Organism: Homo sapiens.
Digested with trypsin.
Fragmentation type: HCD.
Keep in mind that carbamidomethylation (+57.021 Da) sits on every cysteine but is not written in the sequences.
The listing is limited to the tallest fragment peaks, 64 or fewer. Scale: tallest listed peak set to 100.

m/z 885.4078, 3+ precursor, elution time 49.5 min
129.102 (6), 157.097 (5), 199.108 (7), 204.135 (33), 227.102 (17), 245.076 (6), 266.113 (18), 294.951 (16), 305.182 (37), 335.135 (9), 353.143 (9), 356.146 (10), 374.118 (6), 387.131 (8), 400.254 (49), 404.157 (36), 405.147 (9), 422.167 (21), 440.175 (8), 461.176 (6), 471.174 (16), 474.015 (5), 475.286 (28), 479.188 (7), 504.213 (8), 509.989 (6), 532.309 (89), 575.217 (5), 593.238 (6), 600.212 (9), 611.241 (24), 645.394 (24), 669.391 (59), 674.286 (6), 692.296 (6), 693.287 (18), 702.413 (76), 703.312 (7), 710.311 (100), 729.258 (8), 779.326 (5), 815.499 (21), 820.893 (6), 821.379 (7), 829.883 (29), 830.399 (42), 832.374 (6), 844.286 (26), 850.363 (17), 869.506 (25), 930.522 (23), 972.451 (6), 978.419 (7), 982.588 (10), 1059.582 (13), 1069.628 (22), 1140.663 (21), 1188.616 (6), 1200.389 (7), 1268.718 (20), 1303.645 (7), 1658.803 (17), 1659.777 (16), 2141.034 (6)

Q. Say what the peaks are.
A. 204.135 -> y(2), 305.182 -> y(3), 475.286 -> y(5), 532.309 -> y(6), 645.394 -> y(7), 702.413 -> y(8), 815.499 -> y(9), 930.522 -> y(10), 1059.582 -> y(11), 1188.616 -> y(12), 1303.645 -> y(13), 1658.803 -> y(16), 829.883 -> y(16)++, 266.113 -> b(3), 353.143 -> b(4), 440.175 -> b(5), 611.241 -> b(7), 710.311 -> b(8), 129.102 -> y(1)-H2O, 400.254 -> y(4)-H2O, 820.893 -> y(16)-H2O++, 821.379 -> y(16)-NH3++, 335.135 -> b(4)-H2O, 422.167 -> b(5)-H2O, 479.188 -> b(6)-H2O, 593.238 -> b(7)-H2O, 692.296 -> b(8)-H2O, 693.287 -> b(8)-NH3, 779.326 -> b(9)-H2O, 850.363 -> b(10)-H2O, 978.419 -> b(11)-H2O, 199.108 -> int(PE-CO), 227.102 -> int(PE), 245.076 -> int(ED), 356.146 -> int(PEE), 374.118 -> int(EED), 471.174 -> int(PEED), 600.212 -> int(PEEDE), 729.258 -> int(PEEDEE)

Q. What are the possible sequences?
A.
1. [-17.0265]-QGPSSGNVSAQPEEDEEDLGIGGLTGK	near certain, 99%

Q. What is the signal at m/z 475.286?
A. m/z 475.286 is due to y(5), that is, the last 5 residues (GLTGK), charge 1+.

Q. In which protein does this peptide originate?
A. Gamma-tubulin complex component 4 (TUBGCP4, Q9UGJ1), residues 207 to 233.

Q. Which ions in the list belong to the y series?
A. y2, y3, y5, y6, y7, y8, y9, y10, y11, y12, y13 and y16.

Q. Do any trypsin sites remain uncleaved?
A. None were missed.